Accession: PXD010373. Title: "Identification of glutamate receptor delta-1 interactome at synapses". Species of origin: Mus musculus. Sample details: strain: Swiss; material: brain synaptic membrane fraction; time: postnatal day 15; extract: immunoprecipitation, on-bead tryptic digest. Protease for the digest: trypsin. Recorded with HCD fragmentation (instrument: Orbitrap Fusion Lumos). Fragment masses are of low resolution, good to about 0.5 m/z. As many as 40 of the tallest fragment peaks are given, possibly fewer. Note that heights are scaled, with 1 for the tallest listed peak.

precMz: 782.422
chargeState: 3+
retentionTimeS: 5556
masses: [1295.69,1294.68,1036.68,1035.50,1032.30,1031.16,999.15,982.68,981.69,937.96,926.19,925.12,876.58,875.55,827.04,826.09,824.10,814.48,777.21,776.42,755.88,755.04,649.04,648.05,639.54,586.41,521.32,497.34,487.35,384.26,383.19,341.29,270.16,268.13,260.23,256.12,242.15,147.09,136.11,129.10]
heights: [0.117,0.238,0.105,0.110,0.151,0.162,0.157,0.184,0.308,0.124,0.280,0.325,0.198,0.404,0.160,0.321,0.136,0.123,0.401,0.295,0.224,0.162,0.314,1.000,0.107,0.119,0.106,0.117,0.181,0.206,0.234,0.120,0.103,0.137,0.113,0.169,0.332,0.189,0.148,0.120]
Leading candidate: AALQLVVSPGDPREYLDNFIK [90%]
PTMs: none
Theoretical neutral mass: 2344.2427 Da
Backbone bonds with an ion: 9 of 20
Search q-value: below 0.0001
Protein: Serine/threonine-protein kinase PAK 5 (Pak5, Q8C015)
Stretches of unproven order: A1-L3, S8-D11, P12-D17, N18-F19
Annotated peaks:
* 129.10 = y1-18
* 136.11 = imm. Y
* 147.09 = y1
* 242.15 = y2-18
* 256.12 = b3
* 260.23 = y2
* 497.34 = b5
* 521.32 = y4
* 648.05 = y10^2+
* 776.42 = parent-18^3+
* 826.09 = y14^2+
* 875.55 = y15^2+
* 925.12 = y16^2+
* 981.69 = y17^2+
* 1294.68 = y10
* 1295.69 = y10 isotope